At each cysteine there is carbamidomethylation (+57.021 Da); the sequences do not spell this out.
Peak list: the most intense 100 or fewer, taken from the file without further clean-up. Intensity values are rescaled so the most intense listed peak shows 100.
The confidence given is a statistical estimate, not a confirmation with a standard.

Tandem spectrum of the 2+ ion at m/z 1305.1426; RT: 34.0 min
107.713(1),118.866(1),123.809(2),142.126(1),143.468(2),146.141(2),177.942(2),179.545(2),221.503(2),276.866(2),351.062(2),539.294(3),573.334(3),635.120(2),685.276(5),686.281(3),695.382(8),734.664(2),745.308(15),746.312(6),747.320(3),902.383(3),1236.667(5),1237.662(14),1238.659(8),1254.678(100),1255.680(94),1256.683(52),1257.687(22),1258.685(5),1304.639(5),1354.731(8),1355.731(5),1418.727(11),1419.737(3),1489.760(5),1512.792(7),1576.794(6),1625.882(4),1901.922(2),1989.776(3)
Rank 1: INTCCGLTISAPSTNTM[Oxidation]VVNSKPK
Posterior probability: 0.60
Next best: n/a
Ion assignments: 573.334 (y5); 1418.727 (y13); 1489.760 (y14 +A); 1576.794 (y15 +S); 1257.687 (y12-CH4SO); 1354.731 (y13-CH4SO); 1512.792 (y15-CH4SO); 1625.882 (y16-CH4SO); 902.383 (b8-H2O); 1258.685 (y12-CH4SO iso1); 1355.731 (y13-CH4SO iso1); 1419.737 (y13 iso1)

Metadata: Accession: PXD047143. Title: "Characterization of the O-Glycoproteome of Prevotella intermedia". Organism: Prevotella intermedia ATCC 25611 = DSM 20706. Sample conditions: strain: ATCC 25611. Protease for the digest: trypsin. The instrument used was Orbitrap Fusion Lumos.